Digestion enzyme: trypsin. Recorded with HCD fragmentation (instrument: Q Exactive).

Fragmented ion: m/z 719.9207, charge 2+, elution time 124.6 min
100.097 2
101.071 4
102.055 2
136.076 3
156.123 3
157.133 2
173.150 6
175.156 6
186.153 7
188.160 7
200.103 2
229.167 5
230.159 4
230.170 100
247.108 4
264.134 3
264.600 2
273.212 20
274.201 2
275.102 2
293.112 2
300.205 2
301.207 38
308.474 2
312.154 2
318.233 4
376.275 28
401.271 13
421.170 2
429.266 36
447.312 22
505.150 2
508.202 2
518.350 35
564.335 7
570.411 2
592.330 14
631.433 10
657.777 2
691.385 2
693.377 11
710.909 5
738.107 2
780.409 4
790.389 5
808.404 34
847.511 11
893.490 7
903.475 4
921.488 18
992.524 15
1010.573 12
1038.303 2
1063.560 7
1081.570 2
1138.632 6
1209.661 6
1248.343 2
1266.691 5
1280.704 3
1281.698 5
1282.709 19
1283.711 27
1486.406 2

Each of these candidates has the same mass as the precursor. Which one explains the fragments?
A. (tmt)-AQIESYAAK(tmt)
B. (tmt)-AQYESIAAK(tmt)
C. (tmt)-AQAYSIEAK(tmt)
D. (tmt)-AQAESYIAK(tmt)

Pick B, (tmt)-AQYESIAAK(tmt). Matched fragment ions of the b and y series: 10 for A, 14 for B, 8 for C and 8 for D.

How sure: 90%
Lower-ranked matches: (tmt)-AQYESLAAK(tmt) (prob. 5%)
Peak assignments for the first candidate: {"y1": 376.275, "y2": 447.312, "y3": 518.350, "y4": 631.433, "y6": 847.511, "y7": 1010.573, "y8": 1138.632, "b1": 301.207, "b2": 429.266, "b3": 592.330, "b5": 808.404, "b6": 921.488, "b7": 992.524, "b8": 1063.560, "b5-H2O": 790.389, "b6-H2O": 903.475, "a1": 273.212, "a2": 401.271, "a3": 564.335, "a5": 780.409, "a6": 893.490, "p-H2O^2+": 710.909, "internal-YE-H2O": 275.102, "internal-YE": 293.112, "internal-QYE": 421.170, "internal-QYES": 508.202, "immonium Q": 101.071, "immonium E": 102.055, "immonium Y": 136.076, "intact tag": 230.170}